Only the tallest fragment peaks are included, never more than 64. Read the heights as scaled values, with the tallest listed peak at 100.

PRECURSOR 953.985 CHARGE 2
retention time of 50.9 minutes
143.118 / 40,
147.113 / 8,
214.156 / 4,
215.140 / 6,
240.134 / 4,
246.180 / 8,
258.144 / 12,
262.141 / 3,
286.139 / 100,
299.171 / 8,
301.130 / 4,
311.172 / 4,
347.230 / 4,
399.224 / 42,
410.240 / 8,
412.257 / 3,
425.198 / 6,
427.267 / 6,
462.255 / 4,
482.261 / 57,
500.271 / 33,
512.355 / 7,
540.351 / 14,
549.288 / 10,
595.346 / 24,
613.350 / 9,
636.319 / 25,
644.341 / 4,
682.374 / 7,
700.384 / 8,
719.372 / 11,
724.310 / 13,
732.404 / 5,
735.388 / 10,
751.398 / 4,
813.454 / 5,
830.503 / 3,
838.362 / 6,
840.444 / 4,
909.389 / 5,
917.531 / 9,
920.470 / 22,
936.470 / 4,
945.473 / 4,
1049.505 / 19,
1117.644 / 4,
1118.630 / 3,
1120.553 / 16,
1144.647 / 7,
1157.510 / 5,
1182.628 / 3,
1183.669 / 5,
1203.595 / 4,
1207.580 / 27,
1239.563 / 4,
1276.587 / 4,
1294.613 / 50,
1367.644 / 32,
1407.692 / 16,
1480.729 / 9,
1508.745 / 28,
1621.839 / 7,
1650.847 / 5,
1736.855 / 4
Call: [Carbamidomethyl]-IDITLSSAEGQVSSTDVK
ID confidence: probable, 90%
Modified residues: carbamidomethylation on the N-terminus
Chemical formula: C79H135N21O33
Intensity explained: 72%
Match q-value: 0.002
Source protein: Apolipophorin (PSYICH_LOCUS3168, A0A9P0CET2)
Observed mass: 1905.955 Da
Order not fixed by the main ion series: G10-Q11, T15-D16
Interpreted peaks:
147.113 y1+
246.180 y2+
462.255 y4+
549.288 y5+
636.319 y6+
735.388 y7+
920.470 y9+
1049.505 y10+
1120.553 y11+
1207.580 y12+
1294.613 y13+
1407.692 y14+
1508.745 y15+
1621.839 y16+
1736.855 y17+
286.139 b2+
399.224 b3+
500.271 b4+
613.350 b5+
700.384 b6+
482.261 b4-H2O+
595.346 b5-H2O+
682.374 b6-H2O+
840.444 b8-H2O+
143.118 a1+
258.144 a2+
945.473 p-NH3++
215.140 int IT

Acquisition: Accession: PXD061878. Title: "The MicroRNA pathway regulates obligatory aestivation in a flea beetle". Material from Psylliodes chrysocephalus was analysed. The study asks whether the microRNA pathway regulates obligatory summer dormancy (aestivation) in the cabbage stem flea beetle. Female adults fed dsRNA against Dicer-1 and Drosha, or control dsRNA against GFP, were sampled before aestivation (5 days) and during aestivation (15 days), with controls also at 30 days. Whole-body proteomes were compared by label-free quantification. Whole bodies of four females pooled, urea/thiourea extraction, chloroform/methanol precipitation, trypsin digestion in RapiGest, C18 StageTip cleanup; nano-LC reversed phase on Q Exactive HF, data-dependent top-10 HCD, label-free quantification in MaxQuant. Conditions of this sample: material: whole body, adult females (pool of 4). Digestion protease: trypsin. MS2 fragmentation method: HCD.